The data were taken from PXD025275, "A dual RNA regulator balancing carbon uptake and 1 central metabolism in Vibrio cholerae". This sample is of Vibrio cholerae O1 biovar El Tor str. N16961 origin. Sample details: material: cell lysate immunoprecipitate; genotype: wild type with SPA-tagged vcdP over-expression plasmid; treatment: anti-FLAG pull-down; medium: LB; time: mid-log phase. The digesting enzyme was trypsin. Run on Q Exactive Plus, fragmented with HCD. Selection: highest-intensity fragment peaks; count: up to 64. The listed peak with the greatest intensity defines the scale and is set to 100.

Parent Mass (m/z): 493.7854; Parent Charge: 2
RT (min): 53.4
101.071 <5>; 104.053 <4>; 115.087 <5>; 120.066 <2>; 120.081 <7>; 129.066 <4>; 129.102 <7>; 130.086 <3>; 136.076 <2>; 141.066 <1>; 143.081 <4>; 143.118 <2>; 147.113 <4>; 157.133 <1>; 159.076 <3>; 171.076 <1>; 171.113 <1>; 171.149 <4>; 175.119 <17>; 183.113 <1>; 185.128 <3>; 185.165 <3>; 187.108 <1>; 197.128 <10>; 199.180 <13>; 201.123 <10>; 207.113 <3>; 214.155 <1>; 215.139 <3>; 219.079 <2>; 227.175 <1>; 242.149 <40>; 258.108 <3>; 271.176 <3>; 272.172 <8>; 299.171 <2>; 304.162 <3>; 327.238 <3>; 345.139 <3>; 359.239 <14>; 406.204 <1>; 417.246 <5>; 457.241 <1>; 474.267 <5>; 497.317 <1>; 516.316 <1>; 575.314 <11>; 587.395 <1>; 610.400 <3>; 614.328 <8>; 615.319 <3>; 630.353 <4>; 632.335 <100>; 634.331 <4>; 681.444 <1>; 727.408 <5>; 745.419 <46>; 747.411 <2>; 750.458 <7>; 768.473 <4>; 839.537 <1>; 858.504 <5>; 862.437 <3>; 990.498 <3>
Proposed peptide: GALLGTDALR (99%)
Modifications: none; Formula: C42H75N13O14; Mass error: +0.6 ppm; Matched intensity: 68%; Bonds covered: 7 of 9; Protein: Multidrug resistance protein MdtA-like barrel-sandwich hybrid domain-containing protein (VC_A0047, Q9KNB8); Order not fixed by the main ion series: G1-A2, A8-L9
Fragment matches:
101.071 <5> a(2); 104.053 <4> ?; 115.087 <5> ?; 120.066 <2> ?; 120.081 <7> ?; 129.066 <4> b(2); 129.102 <7> ?; 130.086 <3> ?; 136.076 <2> ?; 141.066 <1> GT-H2O internal; 143.081 <4> ?; 143.118 <2> LG-CO internal; 147.113 <4> ?; 157.133 <1> AL-CO internal; 159.076 <3> GT internal; 171.076 <1> ?; 171.113 <1> LG internal; 171.149 <4> ?; 175.119 <17> y(1); 183.113 <1> ?; 185.128 <3> AL internal; 185.165 <3> ?; 187.108 <1> ?; 197.128 <10> ?; 199.180 <13> LL-CO internal; 201.123 <10> ?; 207.113 <3> ?; 214.155 <1> a(3); 215.139 <3> ?; 219.079 <2> ?; 227.175 <1> LL internal; 242.149 <40> b(3); 258.108 <3> ?; 271.176 <3> y(2)-NH3; 272.172 <8> ?; 299.171 <2> ?; 304.162 <3> ?; 327.238 <3> ?; 345.139 <3> GTDA internal; 359.239 <14> y(3); 406.204 <1> ?; 417.246 <5> ?; 457.241 <1> y(4)-NH3; 474.267 <5> y(4); 497.317 <1> ?; 516.316 <1> ?; 575.314 <11> y(5); 587.395 <1> ?; 610.400 <3> ?; 614.328 <8> y(6)-H2O; 615.319 <3> ?; 630.353 <4> ?; 632.335 <100> y(6); 634.331 <4> ?; 681.444 <1> ?; 727.408 <5> y(7)-H2O; 745.419 <46> y(7); 747.411 <2> ?; 750.458 <7> ?; 768.473 <4> ?; 839.537 <1> ?; 858.504 <5> y(8); 862.437 <3> ?; 990.498 <3> ?